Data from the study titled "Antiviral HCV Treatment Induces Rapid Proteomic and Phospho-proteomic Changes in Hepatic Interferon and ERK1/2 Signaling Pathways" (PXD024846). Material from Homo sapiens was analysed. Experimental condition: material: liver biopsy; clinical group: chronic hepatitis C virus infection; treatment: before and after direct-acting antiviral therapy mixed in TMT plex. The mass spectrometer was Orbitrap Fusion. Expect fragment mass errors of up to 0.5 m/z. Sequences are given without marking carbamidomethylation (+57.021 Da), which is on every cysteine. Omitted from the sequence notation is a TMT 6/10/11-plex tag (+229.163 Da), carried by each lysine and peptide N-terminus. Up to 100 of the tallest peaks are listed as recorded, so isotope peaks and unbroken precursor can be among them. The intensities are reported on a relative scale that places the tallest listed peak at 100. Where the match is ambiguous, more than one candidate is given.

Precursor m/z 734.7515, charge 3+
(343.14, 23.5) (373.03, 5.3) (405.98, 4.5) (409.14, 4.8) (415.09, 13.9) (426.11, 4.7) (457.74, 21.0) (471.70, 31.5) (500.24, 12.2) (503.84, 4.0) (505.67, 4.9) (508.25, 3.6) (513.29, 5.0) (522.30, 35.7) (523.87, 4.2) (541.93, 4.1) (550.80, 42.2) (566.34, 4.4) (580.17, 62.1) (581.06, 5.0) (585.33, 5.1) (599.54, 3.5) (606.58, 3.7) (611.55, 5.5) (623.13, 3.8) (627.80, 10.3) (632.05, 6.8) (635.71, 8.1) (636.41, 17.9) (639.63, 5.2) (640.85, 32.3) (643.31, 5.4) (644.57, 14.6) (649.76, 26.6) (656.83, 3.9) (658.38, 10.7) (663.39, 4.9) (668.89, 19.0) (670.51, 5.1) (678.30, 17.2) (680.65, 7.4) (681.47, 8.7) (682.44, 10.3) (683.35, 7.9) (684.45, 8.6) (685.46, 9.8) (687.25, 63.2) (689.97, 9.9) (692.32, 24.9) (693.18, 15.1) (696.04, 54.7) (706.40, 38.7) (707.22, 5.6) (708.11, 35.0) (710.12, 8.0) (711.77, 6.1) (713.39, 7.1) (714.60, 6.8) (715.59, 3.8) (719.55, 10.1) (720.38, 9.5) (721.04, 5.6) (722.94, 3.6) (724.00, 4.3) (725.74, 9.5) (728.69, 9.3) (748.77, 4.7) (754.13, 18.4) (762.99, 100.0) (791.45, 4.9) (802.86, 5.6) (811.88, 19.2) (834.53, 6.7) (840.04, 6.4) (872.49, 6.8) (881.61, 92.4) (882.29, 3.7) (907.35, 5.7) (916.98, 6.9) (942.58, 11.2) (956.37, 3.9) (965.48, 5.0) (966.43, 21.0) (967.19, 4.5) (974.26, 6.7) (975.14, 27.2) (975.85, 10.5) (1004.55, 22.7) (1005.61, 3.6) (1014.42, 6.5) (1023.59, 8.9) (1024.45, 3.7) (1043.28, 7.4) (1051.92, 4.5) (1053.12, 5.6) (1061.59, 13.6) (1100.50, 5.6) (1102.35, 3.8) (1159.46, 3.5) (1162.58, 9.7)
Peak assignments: 343.14 (y3) | 678.30 (y6) | 791.45 (y7) | 1159.46 (y11) | 687.25 (y13 2+) | 644.57 (b2) | 942.58 (b5) | 471.70 (b5 2+) | 522.30 (b6 2+) | 550.80 (b7 2+) | 649.76 (b9 2+) | 706.40 (b10 2+) | 762.99 (b11 2+) | 811.88 (b12 2+) | 1004.55 (y10-H3PO4) | 1061.59 (y11-H3PO4) | 1162.58 (y12-H3PO4) | 640.85 (b9-H2O 2+) | 754.13 (b11-H2O 2+) | 881.61 (b14-H3PO4 2+) | 965.48 (b16-H3PO4 2+) | 580.17 (y11 2+ or y6-H3PO4)
Suggested sequence: KGQGLTGPTLLPGT[Phospho]PAR
Confidence in the match: high, 99%
PTMs: phosphorylation on T14
Chemical formula: C89[13C]8H167N24[15N]2O29P
Calculated monoisotopic mass: 2201.2339 Da
Neutral mass: 2201.233 Da